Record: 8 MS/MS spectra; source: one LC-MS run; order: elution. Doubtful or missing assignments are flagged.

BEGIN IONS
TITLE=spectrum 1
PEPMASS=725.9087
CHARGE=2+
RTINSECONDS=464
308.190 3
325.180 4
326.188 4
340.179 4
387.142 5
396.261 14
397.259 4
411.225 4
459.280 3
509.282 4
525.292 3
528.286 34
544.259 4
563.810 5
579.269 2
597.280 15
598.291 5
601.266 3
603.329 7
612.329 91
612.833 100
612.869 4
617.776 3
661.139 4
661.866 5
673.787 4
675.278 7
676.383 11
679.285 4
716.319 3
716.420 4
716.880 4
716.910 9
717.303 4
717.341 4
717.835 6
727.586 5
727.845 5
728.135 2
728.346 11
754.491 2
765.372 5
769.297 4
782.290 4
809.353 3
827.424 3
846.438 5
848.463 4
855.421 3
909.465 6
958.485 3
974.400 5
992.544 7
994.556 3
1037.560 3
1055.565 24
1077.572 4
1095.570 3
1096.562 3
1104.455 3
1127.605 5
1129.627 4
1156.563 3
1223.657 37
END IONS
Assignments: 1055.57 -> y(9)+; 528.29 -> y(9)++; 563.81 -> y(10)++; 1223.66 -> y(11)+; 612.33 -> y(11)++; 676.38 -> y(12)++; 396.26 -> b(4)+; 992.54 -> b(9)+; 827.42 -> y(7)-H2O+; 1037.56 -> y(9)-H2O+; 603.33 -> y(11)-H2O++; 716.91 -> p-H2O++; 411.23 -> internal APIE; 612.83 -> y(11)++ isotope
Candidate: VKPAPIEQEPSKK
Assignment confidence: likely
Other contenders: n/a

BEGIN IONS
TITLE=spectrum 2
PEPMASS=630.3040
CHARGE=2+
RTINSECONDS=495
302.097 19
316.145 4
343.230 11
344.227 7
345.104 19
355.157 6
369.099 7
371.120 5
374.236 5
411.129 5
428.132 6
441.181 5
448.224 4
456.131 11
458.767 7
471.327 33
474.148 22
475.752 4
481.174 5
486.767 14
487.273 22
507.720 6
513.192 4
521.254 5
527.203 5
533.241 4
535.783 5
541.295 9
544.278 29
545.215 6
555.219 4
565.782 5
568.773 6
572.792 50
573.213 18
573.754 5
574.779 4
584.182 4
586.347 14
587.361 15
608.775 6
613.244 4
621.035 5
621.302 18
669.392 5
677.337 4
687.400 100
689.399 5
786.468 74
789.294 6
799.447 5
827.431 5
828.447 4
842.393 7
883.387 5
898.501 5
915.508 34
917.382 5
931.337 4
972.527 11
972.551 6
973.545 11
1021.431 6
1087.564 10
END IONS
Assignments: 343.23 -> y(3)+; 471.33 -> y(4)+; 586.35 -> y(5)+; 687.40 -> y(6)+; 786.47 -> y(7)+; 915.51 -> y(8)+; 972.53 -> y(9)+; 486.77 -> y(9)++; 1087.56 -> y(10)+; 544.28 -> y(10)++; 572.79 -> y(11)++; 345.10 -> b(4)+; 474.15 -> b(5)+; 573.21 -> b(6)+; 789.29 -> b(8)+; 917.38 -> b(9)+; 507.72 -> b(10)++; 669.39 -> y(6)-H2O+; 898.50 -> y(8)-NH3+; 456.13 -> b(5)-H2O+; 545.22 -> a(6)+; 621.30 -> p-H2O++; 302.10 -> internal N[+0.9840]GE
Candidate: DGN[+0.9840]GEVTDKPVK
Assignment confidence: near certain
Other contenders: n/a
From protein: Desmoglein-2 (DSG2, Q14126) | Protein positions: 243-254

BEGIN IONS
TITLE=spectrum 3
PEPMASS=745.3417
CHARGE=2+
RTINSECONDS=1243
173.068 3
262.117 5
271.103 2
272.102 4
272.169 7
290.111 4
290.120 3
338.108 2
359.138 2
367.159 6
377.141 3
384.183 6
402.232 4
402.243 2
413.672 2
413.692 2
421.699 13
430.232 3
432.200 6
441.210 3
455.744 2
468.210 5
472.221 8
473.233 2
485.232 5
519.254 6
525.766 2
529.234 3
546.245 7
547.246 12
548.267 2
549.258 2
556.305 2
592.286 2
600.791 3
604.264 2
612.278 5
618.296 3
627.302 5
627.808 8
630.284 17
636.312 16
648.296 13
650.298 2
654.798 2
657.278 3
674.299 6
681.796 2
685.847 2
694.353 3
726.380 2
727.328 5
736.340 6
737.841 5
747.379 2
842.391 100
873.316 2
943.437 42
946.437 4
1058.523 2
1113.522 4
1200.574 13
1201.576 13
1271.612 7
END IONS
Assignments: 272.17 -> y(2)+; 432.20 -> y(3)+; 546.25 -> y(4)+; 674.30 -> y(5)+; 842.39 -> y(7)+; 421.70 -> y(7)++; 943.44 -> y(8)+; 472.22 -> y(8)++; 1200.57 -> y(11)+; 600.79 -> y(11)++; 1271.61 -> y(12)+; 636.31 -> y(12)++; 290.11 -> b(2)+; 377.14 -> b(3)+; 547.25 -> b(5)+; 648.30 -> b(6)+; 657.28 -> y(5)-NH3+; 548.27 -> y(10)-H2O++; 592.29 -> y(11)-NH3++; 627.30 -> y(12)-H2O++; 272.10 -> b(2)-H2O+; 359.14 -> b(3)-H2O+; 529.23 -> b(5)-H2O+; 630.28 -> b(6)-H2O+; 727.33 -> b(7)-H2O+; 262.12 -> a(2)+; 519.25 -> a(5)+; 736.34 -> p-H2O++; 1201.58 -> y(11)+ isotope
Candidate: W[+31.9898]ASGLTPAQNC[+57.0215]PR
Assignment confidence: very likely
Other contenders: n/a
From protein: Tapasin (TAPBP, O15533) | Protein positions: 105-117

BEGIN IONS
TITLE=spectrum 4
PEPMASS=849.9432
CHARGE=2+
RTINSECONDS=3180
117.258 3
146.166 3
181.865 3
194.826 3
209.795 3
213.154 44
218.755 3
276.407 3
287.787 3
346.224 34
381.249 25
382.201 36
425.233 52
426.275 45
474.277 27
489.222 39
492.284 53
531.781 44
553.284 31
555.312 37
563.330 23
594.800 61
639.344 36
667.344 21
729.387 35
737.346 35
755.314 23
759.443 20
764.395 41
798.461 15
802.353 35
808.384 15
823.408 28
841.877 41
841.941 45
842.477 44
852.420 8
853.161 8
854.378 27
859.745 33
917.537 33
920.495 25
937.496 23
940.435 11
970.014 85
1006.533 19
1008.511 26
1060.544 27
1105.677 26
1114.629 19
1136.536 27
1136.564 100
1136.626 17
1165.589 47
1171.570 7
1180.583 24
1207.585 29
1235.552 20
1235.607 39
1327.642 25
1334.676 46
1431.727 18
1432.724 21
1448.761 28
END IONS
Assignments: 639.34 -> y(5)+; 940.44 -> y(8)+; 1136.56 -> y(10)+; 1207.59 -> y(11)+; 1448.76 -> y(13)+; 492.28 -> b(4)+; 563.33 -> b(5)+; 759.44 -> b(7)+; 1060.54 -> b(10)+; 594.80 -> b(11)++; 808.38 -> y(7)-NH3+; 1431.73 -> y(13)-NH3+; 346.22 -> b(3)-H2O+; 474.28 -> b(4)-H2O+; 1171.57 -> b(11)-NH3+; 1432.72 -> y(13)-NH3+ isotope
Candidate: HLLQAPVDDAQEILH
Assignment confidence: long shot
Other contenders: n/a

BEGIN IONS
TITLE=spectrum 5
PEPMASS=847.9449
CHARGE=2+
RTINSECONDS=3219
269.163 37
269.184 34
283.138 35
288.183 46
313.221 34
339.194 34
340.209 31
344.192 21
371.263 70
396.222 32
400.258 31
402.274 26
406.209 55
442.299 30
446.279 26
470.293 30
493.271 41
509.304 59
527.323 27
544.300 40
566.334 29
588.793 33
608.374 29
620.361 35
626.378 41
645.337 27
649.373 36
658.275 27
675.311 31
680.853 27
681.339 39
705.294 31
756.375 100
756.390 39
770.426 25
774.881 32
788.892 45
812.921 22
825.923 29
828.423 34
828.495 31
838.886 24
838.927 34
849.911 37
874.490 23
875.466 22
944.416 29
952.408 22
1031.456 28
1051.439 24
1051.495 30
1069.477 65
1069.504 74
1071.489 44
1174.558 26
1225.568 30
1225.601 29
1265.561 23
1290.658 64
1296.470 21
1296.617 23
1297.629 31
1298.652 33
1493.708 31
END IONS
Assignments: 406.21 -> y(3)+; 658.28 -> y(5)+; 1069.50 -> y(9)+; 1225.60 -> y(11)+; 1296.62 -> y(12)+; 470.29 -> b(5)+; 527.32 -> b(6)+; 626.38 -> b(7)+; 1051.50 -> y(9)-H2O+; 1493.71 -> y(14)-NH3+; 509.30 -> b(6)-H2O+; 608.37 -> b(7)-H2O+; 442.30 -> a(5)+; 838.93 -> p-H2O++; 1297.63 -> y(12)+ isotope
Candidate: AITIAGVPQSVTEC[+57.0215]VK + a sodium ion in place of a proton (+21.982 Da) (site open)
Assignment confidence: toss-up
Other contenders: n/a

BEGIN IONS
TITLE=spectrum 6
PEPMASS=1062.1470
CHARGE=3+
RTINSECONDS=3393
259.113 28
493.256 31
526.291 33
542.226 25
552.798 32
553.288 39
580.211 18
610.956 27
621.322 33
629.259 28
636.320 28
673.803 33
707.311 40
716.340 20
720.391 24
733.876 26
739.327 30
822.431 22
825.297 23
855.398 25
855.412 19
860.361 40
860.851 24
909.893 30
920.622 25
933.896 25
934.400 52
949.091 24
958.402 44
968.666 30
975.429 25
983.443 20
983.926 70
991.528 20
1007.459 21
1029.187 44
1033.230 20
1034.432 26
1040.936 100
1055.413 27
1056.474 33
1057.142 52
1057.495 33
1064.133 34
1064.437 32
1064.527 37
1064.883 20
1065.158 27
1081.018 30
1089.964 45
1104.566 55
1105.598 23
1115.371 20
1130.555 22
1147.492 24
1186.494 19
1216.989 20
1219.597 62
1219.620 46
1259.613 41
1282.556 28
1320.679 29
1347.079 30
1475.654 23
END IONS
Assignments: 493.26 -> y(5)+; 621.32 -> y(6)+; 720.39 -> y(7)+; 1104.57 -> y(10)+; 552.80 -> y(10)++; 1219.60 -> y(11)+; 855.40 -> y(15)++; 673.80 -> b(14)++; 1475.65 -> b(15)+; 860.36 -> b(17)++; 933.90 -> b(18)++; 983.44 -> b(19)++; 1040.94 -> b(20)++; 1282.56 -> b(24)++; 1056.47 -> p-NH3+++; 934.40 -> b(18)++ isotope
Candidate: PAPTSNHGPDATEAEEDFVDPWTVQTSSAK
Assignment confidence: very likely
Other contenders: n/a
From protein: Tryptophan--tRNA ligase, cytoplasmic (WARS1, P23381) | Protein positions: 67-96

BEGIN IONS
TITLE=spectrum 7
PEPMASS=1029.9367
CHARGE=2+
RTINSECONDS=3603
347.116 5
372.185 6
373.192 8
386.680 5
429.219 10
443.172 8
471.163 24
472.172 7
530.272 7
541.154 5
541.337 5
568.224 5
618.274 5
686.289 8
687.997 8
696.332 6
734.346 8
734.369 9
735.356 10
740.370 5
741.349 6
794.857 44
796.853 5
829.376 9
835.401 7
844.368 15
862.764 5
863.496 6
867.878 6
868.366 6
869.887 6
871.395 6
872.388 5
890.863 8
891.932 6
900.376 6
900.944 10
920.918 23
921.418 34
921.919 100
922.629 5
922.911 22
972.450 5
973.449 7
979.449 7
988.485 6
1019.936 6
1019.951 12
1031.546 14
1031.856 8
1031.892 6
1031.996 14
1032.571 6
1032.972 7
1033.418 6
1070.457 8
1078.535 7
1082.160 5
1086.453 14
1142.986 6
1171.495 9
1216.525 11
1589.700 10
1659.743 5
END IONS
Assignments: 1086.45 -> y(9)+; 794.86 -> y(13)++; 471.16 -> b(3)+; 568.22 -> b(4)+; 844.37 -> b(6)+; 443.17 -> a(3)+
Candidate: C[+57.0215]YFPYLEN[+0.9840]GYNQNYGR
Assignment confidence: long shot
Other contenders: C[+57.0215]YFPYLENGYNQN[+0.9840]YGR (long shot); C[+57.0215]YFPYLENGYN[+0.9840]QNYGR (long shot)

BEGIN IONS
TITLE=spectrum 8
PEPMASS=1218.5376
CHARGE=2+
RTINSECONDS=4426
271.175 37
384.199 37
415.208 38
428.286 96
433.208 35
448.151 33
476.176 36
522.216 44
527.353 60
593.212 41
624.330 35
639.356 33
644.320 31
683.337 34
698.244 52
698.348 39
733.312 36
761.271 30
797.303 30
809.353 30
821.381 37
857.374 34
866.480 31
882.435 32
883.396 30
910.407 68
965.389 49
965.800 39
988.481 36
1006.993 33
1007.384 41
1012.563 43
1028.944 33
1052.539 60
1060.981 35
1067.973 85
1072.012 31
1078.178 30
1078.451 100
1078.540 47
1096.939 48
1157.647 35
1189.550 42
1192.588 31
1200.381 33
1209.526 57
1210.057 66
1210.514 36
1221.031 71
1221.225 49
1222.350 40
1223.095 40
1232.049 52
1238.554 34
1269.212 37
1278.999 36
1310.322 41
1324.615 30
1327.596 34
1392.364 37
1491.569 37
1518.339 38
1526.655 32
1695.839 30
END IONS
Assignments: 821.38 -> y(6)+; 448.15 -> b(4)+; 698.24 -> b(6)+; 797.30 -> b(7)+; 910.41 -> b(8)+; 733.31 -> b(7)-CH4SO+; 1209.53 -> p-NH3++
Candidate: M[+15.9949]GQDSYVLMASSQAEMEEWVK selected as M+1
Assignment confidence: toss-up
Other contenders: M[+15.9949]GQDSYVLMASSQ[+0.9840]AEMEEWVK (long shot)

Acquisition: Sample species: Homo sapiens. Proteomic and phosphoproteomic profiling of esophagogastric junction adenocarcinoma tumors and paired normal adjacent tissues from patients. The design supports tumor versus normal adjacent tissue comparisons and comparison of proteomic subtypes among tumors. Sample conditions: material: esophagogastric junction tissue. The protease here was trypsin. Recorded on autoflex.